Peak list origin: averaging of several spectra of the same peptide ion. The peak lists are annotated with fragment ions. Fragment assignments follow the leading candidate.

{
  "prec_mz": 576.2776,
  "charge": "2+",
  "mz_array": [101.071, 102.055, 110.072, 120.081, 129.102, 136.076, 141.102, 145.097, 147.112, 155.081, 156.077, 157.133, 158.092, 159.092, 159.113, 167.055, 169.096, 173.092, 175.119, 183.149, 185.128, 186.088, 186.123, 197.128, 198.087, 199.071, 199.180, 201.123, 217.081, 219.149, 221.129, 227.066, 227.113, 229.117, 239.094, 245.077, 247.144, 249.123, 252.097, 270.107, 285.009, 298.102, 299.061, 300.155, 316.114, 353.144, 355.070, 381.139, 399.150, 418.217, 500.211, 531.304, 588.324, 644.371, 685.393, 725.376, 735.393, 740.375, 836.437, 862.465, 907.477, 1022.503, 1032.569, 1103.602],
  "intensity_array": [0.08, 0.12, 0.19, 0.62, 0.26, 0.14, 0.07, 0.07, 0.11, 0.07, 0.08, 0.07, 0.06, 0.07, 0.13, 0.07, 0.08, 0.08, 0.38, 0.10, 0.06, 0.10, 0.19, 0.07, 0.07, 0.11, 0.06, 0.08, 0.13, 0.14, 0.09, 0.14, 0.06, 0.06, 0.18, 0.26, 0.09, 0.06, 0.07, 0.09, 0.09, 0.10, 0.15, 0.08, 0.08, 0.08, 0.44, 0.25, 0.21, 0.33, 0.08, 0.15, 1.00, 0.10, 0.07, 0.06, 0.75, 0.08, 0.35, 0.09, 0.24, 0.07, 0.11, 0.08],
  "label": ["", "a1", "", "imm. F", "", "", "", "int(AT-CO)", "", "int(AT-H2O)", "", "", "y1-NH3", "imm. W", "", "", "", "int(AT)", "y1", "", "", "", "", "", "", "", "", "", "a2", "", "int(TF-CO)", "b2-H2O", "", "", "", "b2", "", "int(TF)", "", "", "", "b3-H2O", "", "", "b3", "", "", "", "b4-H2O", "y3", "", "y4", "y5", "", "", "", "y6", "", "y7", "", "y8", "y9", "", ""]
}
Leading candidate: EDATFGLGWR
How sure: 99%
Next best: none found
Calculated monoisotopic mass: 1150.5407 Da
Bond coverage: 8 of 9
Protein match: Putative D-alanyl-D-alanine carboxypeptidase (yfeW, P77619)
Position in protein: 340-349

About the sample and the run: The sample is from Escherichia coli. The data were collected using HCD fragmentation.